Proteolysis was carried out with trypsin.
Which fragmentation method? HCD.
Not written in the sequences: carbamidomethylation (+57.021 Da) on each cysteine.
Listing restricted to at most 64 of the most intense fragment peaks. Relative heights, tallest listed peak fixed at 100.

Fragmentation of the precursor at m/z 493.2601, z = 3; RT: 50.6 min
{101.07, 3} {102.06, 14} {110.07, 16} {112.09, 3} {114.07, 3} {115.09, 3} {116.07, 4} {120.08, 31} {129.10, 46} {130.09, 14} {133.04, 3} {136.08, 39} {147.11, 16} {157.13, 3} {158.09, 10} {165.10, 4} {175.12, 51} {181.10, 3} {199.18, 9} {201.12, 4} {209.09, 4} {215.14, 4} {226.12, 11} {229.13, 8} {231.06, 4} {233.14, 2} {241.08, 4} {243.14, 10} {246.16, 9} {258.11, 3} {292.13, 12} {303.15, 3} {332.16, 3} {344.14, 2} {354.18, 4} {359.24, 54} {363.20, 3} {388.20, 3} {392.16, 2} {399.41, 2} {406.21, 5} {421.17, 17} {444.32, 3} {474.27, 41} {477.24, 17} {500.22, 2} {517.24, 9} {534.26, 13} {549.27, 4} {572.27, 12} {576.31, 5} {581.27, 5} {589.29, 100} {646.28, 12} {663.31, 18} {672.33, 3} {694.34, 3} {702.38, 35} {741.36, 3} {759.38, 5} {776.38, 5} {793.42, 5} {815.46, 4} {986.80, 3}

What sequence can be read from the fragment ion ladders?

The precursor at m/z 493.2601 with charge 3+ has a neutral mass of 1476.758 Da.

Starting from water plus a proton (19.018), the y series reads from the C-terminus:
y1 175.12: +156.10 = R
y2 246.16: +71.04 = A
y3 359.24: +113.08 = L/I
y4 474.27: +115.03 = D
y5 589.29: +115.02 = perhaps D
y6 702.38: +113.09 = L/I
y7 815.46: +113.08 = L/I
Spacing between the final y ion and MH+: 662.31 = an unread stretch

b series read N-terminus first; origin at a proton (1.007):
b2 243.14: +242.13 = a gap that may be E + L/I, or K + N (this step gives no order)
b3 406.21: +163.07 = Y
b4 534.26: +128.05 = Q
b5 663.31: +129.05 = E
b6 776.38: +113.07 = L/I

From these steps alone: [gap 242.13]YQELL[gap 115.02]DLAR. Leu and Ile weigh the same, so both are written L.

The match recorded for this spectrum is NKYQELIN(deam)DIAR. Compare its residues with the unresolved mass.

242.13: NK, 242.138 by calculation
115.02: N(deam), 115.027 by calculation
Calculated mass 1476.757 Da; observed 1476.758 Da.

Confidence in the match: very strong
Peak assignments:
y5	589.29
y3	359.24
y1	175.12
y4	474.27
imm. Y	136.08
y6	702.38
b5	663.31
int YQE	421.17
imm. E	102.06
b4	534.26
b5-NH3	646.28
int YQ	292.13
y5-NH3	572.27
b2-NH3	226.12
b2	243.14
y1-NH3	158.09
y2	246.16
b4-NH3	517.24
y2-NH3	229.13
b6	776.38
b3	406.21
b6-NH3	759.38
y7	815.46
int KYQE	549.27
int N(deam)D	231.06
b3-H2O	388.20
imm. R-NH3	112.09
b5++	332.16
imm. Q	101.07
int QE	258.11
int IN(deam)D	344.14